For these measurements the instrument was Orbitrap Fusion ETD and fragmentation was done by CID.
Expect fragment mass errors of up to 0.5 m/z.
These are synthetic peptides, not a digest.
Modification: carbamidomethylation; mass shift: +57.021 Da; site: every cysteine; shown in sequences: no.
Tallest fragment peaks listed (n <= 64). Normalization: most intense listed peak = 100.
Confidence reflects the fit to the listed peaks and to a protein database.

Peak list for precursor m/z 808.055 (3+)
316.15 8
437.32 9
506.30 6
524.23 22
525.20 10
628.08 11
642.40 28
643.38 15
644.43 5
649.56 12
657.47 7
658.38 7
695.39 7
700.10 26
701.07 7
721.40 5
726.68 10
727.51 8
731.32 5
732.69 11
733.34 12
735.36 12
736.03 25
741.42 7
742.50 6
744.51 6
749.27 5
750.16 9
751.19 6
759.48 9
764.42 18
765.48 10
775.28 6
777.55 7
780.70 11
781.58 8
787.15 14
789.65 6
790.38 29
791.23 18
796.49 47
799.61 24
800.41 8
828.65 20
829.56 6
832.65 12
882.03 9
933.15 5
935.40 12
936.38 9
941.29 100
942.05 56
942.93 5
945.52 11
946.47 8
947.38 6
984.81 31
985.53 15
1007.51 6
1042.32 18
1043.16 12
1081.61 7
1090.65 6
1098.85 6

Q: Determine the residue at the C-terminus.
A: Lysine [K].

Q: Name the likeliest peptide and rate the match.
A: EPLDSPQWATHSQGM(ox)VPGMLPK
How sure: good, 95%
Other possibilities: none close

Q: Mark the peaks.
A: {"b5-H2O+": 524.23, "b5-H2O+ isotope": 525.20, "y6+": 642.40, "y6+ isotope": 643.38, "y12++": 649.56, "y13++": 700.10, "y14++": 735.36, "y7+": 741.42, "b7-H2O+": 749.27, "y15++": 828.65, "b16-H2O++": 882.03, "b8-H2O+": 935.40, "b8-H2O+ isotope": 936.38, "y17++": 941.29, "y9+": 945.52, "y9+ isotope": 946.47, "y18++": 984.81, "b9-NH3+": 1007.51, "y19++": 1042.32, "y20++": 1098.85}